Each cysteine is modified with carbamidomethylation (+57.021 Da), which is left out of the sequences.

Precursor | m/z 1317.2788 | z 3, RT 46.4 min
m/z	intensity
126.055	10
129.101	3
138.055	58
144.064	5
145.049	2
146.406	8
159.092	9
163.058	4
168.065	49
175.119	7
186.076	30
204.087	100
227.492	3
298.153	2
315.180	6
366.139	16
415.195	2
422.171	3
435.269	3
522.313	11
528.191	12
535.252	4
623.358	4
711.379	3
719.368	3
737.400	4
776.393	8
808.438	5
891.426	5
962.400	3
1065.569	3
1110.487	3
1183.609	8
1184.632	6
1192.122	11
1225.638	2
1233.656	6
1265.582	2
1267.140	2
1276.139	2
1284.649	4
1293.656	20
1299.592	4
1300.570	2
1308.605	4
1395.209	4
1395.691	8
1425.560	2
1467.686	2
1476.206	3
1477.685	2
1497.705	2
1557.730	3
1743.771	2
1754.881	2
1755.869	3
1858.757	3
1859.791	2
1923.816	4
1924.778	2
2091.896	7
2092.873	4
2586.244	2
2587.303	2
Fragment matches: 175.119 (y1 +R), 522.313 (y4 +PHL), 623.358 (y5 +T), 737.400 (y6 +N), 808.438 (y7 +A), 1065.569 (y10 +GSL), 776.393 (y15++), 719.368 (b7), 138.055 (HexNAc fragment oxonium), 144.064 (HexNAc fragment oxonium), 168.065 (HexNAc-2H2O oxonium), 186.076 (HexNAc-H2O oxonium), 204.087 (HexNAc oxonium), 366.139 (HexHexNAc oxonium), 528.191 (Hex2HexNAc oxonium), 1192.122 (Y0++), 1293.656 (Y1++), 1476.206 (Y3++)
Putative peptide: LGLSFNSISAVDNGSLANTPHLR plus an N-glycan near 1566 Da; its composition is open, taking the precursor as the M+1 isotope peak (0.90)

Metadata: Source species: Bos taurus. Sample details: strain: Holstein; material: rumen epithelium. enzyme=trypsin. Instrument used: Q Exactive HF. Fragmentation used: HCD.